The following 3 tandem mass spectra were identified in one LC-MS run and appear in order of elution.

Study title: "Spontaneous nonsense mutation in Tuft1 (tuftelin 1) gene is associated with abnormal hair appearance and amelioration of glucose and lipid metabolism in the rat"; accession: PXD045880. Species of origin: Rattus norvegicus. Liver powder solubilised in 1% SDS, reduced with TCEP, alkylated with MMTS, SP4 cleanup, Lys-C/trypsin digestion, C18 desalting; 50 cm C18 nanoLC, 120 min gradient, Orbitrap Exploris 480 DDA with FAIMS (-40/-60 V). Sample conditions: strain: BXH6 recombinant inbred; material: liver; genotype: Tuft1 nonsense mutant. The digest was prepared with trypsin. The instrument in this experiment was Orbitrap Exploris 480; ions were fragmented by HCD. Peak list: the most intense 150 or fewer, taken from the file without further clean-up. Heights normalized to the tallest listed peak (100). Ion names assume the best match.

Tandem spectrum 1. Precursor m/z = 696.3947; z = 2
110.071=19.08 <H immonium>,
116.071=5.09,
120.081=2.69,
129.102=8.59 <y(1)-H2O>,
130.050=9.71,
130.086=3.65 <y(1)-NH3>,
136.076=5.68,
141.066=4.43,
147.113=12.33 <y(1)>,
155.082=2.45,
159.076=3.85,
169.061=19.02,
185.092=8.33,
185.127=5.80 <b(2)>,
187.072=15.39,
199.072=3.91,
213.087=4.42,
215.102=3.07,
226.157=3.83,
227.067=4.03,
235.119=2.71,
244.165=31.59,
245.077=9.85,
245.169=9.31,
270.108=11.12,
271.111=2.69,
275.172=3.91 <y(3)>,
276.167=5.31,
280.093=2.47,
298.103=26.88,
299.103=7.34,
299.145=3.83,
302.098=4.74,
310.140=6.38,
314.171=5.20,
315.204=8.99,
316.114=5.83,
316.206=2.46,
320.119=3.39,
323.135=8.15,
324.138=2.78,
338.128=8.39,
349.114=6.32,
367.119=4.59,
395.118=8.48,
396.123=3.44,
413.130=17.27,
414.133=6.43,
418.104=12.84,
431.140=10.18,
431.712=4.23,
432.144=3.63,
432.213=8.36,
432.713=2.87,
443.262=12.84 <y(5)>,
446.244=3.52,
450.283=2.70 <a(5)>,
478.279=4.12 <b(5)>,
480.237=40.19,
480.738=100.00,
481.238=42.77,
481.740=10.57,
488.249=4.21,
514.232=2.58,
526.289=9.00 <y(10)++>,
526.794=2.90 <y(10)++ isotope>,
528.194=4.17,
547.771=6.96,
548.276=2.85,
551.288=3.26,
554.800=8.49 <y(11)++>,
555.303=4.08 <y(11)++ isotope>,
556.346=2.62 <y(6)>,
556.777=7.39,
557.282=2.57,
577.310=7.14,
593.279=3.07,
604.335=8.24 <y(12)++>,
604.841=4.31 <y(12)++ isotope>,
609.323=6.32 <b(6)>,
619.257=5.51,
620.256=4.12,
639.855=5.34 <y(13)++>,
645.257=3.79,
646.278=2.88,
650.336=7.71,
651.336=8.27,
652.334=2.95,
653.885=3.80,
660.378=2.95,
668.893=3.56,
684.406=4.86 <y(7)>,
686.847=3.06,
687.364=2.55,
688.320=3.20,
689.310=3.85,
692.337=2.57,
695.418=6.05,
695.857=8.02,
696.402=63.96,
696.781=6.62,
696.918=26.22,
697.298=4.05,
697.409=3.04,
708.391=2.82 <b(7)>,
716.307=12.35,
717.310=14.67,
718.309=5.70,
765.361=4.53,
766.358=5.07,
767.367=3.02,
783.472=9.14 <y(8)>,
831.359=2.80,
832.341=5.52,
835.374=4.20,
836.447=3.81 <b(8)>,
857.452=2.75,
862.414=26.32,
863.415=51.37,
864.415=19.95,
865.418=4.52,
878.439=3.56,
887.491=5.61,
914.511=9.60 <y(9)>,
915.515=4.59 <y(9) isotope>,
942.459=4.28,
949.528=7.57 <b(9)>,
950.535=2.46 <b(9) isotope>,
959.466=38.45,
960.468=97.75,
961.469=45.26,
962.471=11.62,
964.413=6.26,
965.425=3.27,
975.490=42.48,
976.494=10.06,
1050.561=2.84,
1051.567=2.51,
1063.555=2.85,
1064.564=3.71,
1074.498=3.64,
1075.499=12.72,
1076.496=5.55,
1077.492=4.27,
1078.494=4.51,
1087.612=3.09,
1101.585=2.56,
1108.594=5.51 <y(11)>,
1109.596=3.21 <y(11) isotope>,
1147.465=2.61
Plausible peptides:
#1 LAVGHMVQLPAGAK - 90%
Looks chimeric with: EGEDPPDGFMAPK, charge 2, m/z 695.31; its peaks: 187.072 b(2), 244.165 y(2), 315.204 y(3), 316.114 b(3), 431.140 b(4), 446.244 y(4), 528.194 b(5), 650.336 y(6), 765.361 y(7), 862.414 y(8), 959.466 y(9), 1074.498 y(10)

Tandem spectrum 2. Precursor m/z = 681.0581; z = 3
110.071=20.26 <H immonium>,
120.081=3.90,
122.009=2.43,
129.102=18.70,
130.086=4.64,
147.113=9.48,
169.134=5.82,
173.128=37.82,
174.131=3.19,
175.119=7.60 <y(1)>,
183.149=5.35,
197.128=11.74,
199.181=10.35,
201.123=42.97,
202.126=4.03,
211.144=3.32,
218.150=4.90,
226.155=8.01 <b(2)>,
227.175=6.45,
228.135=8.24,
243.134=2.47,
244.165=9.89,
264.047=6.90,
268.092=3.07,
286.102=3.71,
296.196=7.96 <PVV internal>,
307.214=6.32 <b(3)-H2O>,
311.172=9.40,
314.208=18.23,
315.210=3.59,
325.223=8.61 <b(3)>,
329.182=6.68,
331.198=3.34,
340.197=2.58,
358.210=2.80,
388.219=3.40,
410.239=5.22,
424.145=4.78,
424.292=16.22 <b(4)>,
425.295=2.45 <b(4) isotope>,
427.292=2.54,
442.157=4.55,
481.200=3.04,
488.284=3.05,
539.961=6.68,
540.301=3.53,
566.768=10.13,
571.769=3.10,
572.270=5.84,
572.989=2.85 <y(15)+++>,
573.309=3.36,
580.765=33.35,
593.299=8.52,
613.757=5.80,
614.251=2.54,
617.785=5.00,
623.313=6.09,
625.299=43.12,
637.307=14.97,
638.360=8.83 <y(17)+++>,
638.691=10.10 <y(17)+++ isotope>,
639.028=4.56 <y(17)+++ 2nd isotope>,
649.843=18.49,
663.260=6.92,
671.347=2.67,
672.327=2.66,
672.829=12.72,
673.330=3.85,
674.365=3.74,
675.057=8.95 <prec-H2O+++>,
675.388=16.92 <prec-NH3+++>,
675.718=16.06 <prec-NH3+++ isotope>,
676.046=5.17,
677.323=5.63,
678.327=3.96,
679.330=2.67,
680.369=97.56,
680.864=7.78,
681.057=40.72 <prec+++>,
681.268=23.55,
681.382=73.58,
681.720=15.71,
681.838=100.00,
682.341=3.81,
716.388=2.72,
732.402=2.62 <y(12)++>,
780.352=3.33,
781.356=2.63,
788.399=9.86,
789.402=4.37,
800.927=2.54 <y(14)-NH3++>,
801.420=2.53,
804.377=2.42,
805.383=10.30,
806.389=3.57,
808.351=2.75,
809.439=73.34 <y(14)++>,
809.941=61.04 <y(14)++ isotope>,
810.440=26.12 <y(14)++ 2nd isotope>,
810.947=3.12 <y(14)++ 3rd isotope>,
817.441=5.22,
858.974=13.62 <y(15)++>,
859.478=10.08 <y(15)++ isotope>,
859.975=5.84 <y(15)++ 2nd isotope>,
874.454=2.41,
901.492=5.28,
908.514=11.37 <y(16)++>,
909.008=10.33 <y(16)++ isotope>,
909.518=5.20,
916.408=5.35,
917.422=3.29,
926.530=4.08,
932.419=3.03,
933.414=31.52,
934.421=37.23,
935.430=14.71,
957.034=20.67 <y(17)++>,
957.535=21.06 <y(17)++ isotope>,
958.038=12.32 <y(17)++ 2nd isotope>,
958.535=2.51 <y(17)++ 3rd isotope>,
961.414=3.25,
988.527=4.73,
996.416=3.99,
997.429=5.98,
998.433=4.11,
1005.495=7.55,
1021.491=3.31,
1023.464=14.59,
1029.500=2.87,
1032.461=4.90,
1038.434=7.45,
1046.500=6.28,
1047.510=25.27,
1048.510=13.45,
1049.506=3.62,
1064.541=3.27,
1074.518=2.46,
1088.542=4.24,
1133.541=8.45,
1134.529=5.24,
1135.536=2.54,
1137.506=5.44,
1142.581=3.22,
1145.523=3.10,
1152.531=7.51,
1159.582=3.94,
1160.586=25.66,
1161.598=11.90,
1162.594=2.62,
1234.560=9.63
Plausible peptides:
#1 KPVVPGHVLVC[+45.9877]PLRPVER - 90%

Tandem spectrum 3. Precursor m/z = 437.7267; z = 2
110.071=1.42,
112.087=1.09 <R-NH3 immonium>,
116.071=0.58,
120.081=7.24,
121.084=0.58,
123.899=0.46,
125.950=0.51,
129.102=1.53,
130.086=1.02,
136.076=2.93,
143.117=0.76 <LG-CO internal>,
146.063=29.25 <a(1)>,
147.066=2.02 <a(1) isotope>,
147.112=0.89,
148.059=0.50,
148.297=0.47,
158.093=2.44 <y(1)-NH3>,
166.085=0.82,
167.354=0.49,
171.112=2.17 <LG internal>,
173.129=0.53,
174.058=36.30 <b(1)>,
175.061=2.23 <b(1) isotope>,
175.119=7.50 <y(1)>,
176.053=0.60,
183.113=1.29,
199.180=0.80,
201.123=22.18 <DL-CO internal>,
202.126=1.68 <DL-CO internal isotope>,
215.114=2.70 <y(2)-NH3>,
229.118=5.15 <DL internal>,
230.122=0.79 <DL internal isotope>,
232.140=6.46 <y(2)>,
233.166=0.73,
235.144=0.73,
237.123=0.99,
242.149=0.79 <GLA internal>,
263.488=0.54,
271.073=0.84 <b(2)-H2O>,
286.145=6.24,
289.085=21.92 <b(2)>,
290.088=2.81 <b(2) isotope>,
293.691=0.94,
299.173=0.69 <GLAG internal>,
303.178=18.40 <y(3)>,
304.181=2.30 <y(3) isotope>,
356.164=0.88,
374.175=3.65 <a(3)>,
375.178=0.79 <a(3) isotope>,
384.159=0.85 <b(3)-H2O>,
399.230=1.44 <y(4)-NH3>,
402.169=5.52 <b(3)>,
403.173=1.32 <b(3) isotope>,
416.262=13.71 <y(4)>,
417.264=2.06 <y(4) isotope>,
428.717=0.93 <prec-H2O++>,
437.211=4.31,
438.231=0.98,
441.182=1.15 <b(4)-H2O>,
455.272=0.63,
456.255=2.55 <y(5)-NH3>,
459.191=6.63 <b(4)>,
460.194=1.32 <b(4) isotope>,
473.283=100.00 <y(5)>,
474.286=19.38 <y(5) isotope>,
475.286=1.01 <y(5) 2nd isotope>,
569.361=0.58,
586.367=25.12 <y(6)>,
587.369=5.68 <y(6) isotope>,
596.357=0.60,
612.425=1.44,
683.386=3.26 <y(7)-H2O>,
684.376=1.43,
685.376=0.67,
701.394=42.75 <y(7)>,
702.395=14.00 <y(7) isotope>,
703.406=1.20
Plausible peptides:
#1 [+42.0106]-MDLGLAGR - 99%